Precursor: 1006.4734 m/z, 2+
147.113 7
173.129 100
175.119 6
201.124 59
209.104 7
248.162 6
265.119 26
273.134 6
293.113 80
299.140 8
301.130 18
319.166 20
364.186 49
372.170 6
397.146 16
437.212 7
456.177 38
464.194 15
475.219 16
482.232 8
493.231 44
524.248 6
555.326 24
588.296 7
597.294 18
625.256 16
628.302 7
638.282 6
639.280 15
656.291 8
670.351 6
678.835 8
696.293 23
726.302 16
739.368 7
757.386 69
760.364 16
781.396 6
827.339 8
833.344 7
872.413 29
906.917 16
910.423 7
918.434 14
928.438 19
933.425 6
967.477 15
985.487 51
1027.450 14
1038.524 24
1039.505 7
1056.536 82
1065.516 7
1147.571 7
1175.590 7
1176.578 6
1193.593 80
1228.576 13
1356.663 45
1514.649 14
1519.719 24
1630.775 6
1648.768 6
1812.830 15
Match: SIYEYYHALDSDH(+57.02)LTK
Assignment confidence: moderate, 70%
Neutral mass: 2010.932 Da
Fragment matches:
ion	m/z
y1	147.11
a2	173.13
b2	201.12
int HA	209.10
y2	248.16
int YE-CO	265.12
int YH-CO	273.13
int YE	293.11
int YH	301.13
b3	364.19
int YHA	372.17
int SDH(+57.02)	397.15
int HALD	437.21
int YEY	456.18
int YYH	464.19
b4-H2O	475.22
b4	493.23
int DH(+57.02)LT	524.25
y4	555.33
y10-H2O²⁺	588.30
y10²⁺	597.29
a5	628.30
b5-H2O	638.28
b5	656.29
y5	670.35
y11²⁺	678.84
y6-H2O	739.37
y6	757.39
y12²⁺	760.36
y7	872.41
b15²⁺	933.43
y8-H2O	967.48
y8	985.49
b8	1027.45
y9-H2O	1038.52
y9-NH3	1039.51
y9	1056.54
y10-H2O	1175.59
y10-NH3	1176.58
y10	1193.59
y11	1356.66
y12	1519.72
y13-H2O	1630.78
y13	1648.77

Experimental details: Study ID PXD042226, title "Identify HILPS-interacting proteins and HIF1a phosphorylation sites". This one is from Homo sapiens. Sample details: material: in vitro kinase reaction (recombinant GST-HIF1a); treatment: kinase: PLK1 K82R (kinase-dead control). Digestion enzyme: trypsin. Instrument: Q Exactive (fragmentation by HCD).